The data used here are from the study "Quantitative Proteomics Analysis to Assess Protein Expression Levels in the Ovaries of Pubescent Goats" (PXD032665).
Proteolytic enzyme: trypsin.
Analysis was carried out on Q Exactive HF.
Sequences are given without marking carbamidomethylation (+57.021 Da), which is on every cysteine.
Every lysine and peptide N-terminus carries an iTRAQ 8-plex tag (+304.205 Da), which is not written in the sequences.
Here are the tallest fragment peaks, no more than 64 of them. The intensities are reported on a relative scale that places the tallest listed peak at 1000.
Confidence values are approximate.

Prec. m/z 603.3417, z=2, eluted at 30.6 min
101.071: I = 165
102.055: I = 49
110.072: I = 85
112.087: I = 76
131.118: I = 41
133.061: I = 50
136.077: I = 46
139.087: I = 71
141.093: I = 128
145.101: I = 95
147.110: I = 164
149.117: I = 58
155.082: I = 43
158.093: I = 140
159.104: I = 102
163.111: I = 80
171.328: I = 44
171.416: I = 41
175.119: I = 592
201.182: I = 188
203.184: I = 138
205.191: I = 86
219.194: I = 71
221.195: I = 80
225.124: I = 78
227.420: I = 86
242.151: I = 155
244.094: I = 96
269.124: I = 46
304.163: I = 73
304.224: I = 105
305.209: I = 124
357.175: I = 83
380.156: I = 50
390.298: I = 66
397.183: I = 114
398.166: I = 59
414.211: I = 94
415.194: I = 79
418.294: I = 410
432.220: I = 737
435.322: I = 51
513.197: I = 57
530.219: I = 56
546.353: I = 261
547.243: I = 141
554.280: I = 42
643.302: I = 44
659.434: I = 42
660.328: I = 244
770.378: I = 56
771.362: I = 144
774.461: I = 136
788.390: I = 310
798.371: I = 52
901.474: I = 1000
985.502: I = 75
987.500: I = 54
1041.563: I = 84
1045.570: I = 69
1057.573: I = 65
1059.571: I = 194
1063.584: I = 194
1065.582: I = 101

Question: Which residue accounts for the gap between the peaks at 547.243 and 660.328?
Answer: Here the gap is 113.085, a match for leucine or isoleucine (L/I) with its residue mass of 113.084.

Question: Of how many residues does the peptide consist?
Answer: The peptide has 7 residues.

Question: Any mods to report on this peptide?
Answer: None.

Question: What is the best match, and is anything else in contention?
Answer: LQLDQER [99%]

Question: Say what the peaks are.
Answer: 432.220 is y3, 175.119 is y1, 418.294 is b1, 788.390 is y6, 546.353 is b2, 660.328 is y5, 101.071 is imm(Q), 242.151 is int QL, 771.362 is y6-NH3, 547.243 is y4, 158.093 is y1-NH3, 774.461 is b4, 305.209 is tag ion, 244.094 is int DQ, 414.211 is y3-H2O, 357.175 is int QLD, 415.194 is y3-NH3, 112.087 is imm(R-NH3), 304.163 is y2, 390.298 is a1, 530.219 is y4-NH3, 770.378 is y6-H2O, 102.055 is imm(E), 643.302 is y5-NH3, 659.434 is b3

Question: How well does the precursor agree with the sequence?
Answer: Calculated m/z 603.3432 implies an error of -2.5 ppm.

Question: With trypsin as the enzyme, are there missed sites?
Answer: None were missed.

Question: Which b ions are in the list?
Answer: b1, b2, b3 and b4.

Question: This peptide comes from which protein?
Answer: Actin-related protein 5 (ACTR5, A0A452E6E9), residues 325 to 331 (other genes whose proteins hold it: 2).